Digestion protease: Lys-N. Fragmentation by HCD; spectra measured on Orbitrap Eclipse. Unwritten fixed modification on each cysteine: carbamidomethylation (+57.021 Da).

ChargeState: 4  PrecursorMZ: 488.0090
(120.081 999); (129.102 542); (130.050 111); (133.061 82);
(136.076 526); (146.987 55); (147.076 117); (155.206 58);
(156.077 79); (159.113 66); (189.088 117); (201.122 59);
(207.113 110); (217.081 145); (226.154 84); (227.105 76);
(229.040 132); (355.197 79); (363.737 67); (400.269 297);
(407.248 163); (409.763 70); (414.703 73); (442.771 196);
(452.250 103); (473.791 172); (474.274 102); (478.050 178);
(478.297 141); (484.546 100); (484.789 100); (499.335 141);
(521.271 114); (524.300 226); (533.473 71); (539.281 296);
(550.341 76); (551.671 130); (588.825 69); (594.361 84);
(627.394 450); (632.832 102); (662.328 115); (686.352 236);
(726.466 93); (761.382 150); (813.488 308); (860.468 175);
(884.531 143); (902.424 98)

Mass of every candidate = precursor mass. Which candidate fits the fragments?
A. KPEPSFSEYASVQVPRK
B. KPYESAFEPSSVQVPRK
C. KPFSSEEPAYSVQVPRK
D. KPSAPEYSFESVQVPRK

Answer: A, KPEPSFSEYASVQVPRK. The b and y ions that match come to 17 for A, 8 for B, 10 for C and 9 for D.

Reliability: 99%
Explained peaks: immonium F at 120.08; y1-H2O at 129.10; immonium Y at 136.08; internal SE-CO at 189.09; internal SE at 217.08; b2 at 226.15; internal PE at 227.11; b3 at 355.20; y6^2 at 363.74; y3 at 400.27; y7^2 at 407.25; y8^2 at 442.77; b4 at 452.25; y4 at 499.34; b5-H2O at 521.27; y9^2 at 524.30; b5 at 539.28; y10^2 at 588.83; y5 at 627.39; b6 at 686.35; y6 at 726.47; y7 at 813.49; y8 at 884.53; b8 at 902.42